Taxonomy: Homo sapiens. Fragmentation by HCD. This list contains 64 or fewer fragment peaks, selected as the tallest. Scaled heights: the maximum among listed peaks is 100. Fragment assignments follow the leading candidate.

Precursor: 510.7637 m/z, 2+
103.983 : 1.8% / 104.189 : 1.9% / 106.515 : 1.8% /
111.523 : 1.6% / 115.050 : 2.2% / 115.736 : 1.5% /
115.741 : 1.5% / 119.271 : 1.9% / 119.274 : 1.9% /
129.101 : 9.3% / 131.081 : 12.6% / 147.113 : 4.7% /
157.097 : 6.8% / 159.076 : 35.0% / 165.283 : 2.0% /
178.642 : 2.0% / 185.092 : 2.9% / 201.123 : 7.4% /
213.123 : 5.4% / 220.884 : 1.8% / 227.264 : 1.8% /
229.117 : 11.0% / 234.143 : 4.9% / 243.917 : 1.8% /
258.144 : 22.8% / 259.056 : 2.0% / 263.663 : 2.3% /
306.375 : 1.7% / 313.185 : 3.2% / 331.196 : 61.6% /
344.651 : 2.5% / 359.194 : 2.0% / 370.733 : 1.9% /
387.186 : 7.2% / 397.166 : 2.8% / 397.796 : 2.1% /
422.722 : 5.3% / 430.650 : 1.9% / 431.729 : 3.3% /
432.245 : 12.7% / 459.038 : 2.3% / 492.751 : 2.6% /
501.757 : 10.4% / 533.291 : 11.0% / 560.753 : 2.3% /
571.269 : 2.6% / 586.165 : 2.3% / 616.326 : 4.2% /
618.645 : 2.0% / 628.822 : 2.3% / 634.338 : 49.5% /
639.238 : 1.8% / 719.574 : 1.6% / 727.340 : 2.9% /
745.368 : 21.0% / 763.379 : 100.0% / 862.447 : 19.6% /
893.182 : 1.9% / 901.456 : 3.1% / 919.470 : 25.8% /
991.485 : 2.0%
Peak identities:
* 147.113 = y1+ +K
* 234.143 = y2+ +S
* 331.196 = y3+ +P
* 432.245 = y4+ +T
* 533.291 = y5+ +T
* 634.338 = y6+ +T
* 763.379 = y7+ +E
* 862.447 = y8+ +V
* 431.729 = y8++
* 919.470 = y9+ +G
* 159.076 = b2+ +TG
* 258.144 = b3+ +V
* 387.186 = b4+ +E
* 129.101 = y1-H2O+
* 313.185 = y3-H2O+
* 616.326 = y6-H2O+
* 745.368 = y7-H2O+
* 422.722 = y8-H2O++
* 901.456 = y9-H2O+
* 571.269 = b6-H2O+
* 131.081 = a2+
* 359.194 = a4+
* 501.757 = parent-H2O++
* 157.097 = GV internal
* 185.092 = PS internal
* 201.123 = VE-CO internal
* 229.117 = VE internal
Best hit: TGVETTTPSK
Assignment confidence: 0.99
Modifications: none; Calculated mass: 1019.5135 Da; Error: -0.6 ppm; Matched intensity: 86%; Bond coverage: 9 of 9; Precursor neutral mass: 1019.513 Da; Residues whose order the peaks leave open: none